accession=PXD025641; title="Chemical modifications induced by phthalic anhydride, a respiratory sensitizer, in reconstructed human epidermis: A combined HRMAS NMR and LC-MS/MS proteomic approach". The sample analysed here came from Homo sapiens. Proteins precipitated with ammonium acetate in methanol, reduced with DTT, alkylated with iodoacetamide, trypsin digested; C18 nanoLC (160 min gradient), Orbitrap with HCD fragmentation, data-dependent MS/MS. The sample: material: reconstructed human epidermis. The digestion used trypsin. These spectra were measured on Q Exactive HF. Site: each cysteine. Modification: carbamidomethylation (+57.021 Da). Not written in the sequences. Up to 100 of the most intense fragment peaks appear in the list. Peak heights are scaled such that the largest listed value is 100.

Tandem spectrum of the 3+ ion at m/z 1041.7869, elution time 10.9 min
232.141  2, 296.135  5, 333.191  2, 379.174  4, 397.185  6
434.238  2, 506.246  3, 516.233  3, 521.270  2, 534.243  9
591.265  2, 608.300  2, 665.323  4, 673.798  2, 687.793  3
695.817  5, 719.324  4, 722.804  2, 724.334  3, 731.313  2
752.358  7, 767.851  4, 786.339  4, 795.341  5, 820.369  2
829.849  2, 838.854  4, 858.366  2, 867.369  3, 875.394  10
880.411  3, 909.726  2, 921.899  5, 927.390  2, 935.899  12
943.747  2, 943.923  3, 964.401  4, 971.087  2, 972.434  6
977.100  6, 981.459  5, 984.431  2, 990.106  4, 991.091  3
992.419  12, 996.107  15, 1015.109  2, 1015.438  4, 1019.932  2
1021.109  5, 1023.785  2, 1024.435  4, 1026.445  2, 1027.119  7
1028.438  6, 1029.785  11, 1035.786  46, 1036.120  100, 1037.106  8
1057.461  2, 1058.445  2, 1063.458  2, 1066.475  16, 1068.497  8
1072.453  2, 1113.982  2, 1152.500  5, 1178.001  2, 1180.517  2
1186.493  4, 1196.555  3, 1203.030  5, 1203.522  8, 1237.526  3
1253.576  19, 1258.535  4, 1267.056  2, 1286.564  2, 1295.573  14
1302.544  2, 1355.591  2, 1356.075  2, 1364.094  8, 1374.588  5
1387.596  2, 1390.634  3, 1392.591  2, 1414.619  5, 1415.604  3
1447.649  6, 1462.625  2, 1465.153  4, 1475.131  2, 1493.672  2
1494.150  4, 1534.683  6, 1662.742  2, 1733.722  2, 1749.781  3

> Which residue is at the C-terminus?
Arginine (R)

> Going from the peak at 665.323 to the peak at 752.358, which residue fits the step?
The match is serine (S): gap 87.035, residue mass 87.032.

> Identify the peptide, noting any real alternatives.
HGTTHGQTGDTSGHSQSGHGQSTQSGSSTTGR
Confidence in the match: 99%

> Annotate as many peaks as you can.
- 232.141: y2
- 296.135: b3
- 333.191: y3
- 379.174: b4-H2O
- 397.185: b4
- 434.238: y4
- 506.246: a5
- 516.233: b5-H2O
- 521.270: y5
- 534.243: b5
- 591.265: b6
- 608.300: y6
- 665.323: y7
- 687.793: b14++
- 695.817: y14++
- 719.324: b7
- 722.804: b15-NH3++
- 724.334: y15++
- 731.313: b15++
- 752.358: y8
- 767.851: y16++
- 786.339: b16-H2O++
- 795.341: b16++
- 820.369: b8
- 829.849: b17-H2O++
- 838.854: b17++
- 858.366: b18-H2O++
- 867.369: b18++
- 875.394: y18++
- 880.411: y9
- 927.390: b19-NH3++
- 935.899: b19++
- 943.923: y19++
- 964.401: b20++
- 972.434: y20++
- 977.100: y30+++
- 981.459: y10
- 992.419: b10
- 996.107: y31+++
- 1019.932: b21-NH3++
- 1028.438: b21++
- 1035.786: prec-H2O+++
- 1036.120: prec-NH3+++
- 1057.461: y22-H2O++
- 1066.475: y22++
- 1068.497: y11
- 1152.500: y24++
- 1178.001: b24-NH3++
- 1180.517: b12
- 1186.493: b24++
- 1196.555: y12
- 1203.030: y25++
- 1203.522: y25++ iso1
- 1237.526: b13
- 1253.576: y13
- 1258.535: b26++
- 1267.056: y26++
- 1286.564: y27-H2O++
- 1295.573: y27++
- 1355.591: y28-NH3++
- 1364.094: y28++
- 1374.588: b14
- 1387.596: b29-NH3++
- 1390.634: y14
- 1414.619: y29++
- 1447.649: y15
- 1465.153: y30++
- 1475.131: b31++
- 1493.672: y31++
- 1534.683: y16
- 1662.742: y17
- 1733.722: b18
- 1749.781: y18